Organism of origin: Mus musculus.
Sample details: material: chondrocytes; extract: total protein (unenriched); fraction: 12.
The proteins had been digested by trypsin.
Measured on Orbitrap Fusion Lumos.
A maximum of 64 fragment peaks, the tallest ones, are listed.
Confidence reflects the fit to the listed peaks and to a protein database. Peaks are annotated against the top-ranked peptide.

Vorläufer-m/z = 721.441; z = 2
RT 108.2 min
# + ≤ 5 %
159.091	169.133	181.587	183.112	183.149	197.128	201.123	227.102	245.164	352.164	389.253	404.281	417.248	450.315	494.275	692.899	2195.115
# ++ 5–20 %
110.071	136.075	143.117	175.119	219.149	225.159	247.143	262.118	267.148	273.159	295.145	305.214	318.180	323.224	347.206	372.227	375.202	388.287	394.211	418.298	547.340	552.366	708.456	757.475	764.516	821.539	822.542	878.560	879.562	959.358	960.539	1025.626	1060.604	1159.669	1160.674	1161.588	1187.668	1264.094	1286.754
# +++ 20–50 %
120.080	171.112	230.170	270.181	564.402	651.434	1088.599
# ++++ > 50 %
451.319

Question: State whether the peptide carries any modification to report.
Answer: Yes; a TMTpro tag on K11.

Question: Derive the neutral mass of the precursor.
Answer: It is 1440.867 Da, since (m/z − 1.00728) × 2 gives that value.

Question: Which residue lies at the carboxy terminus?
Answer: K = lysine.

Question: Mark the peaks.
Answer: 451.319 [y1+ +K[+304.2071]], 564.402 [y2+ +I], 651.434 [y3+ +S], 764.516 [y4+ +L], 821.539 [y5+ +G], 878.560 [y6+ +G], 1025.626 [y7+ +F], 171.112 [b2+ +VA], 270.181 [b3+ +V], 417.248 [b4+ +F], 143.117 [a2+], 389.253 [a4+], 183.112 [LS-H2O internal], 201.123 [LS internal], 219.149 [VF-CO internal], 247.143 [VF internal], 262.118 [FGG internal], 267.148 [FF-CO internal], 295.145 [FF internal], 318.180 [AVF internal], 352.164 [FFG internal], 375.202 [FGGL internal], 394.211 [VFF internal], 120.080 [imm. F], 305.214 [whole tag], 822.542 [y5+ isotope]

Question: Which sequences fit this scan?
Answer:
1) VAVFFGGLSIK[+304.2071]: 0.99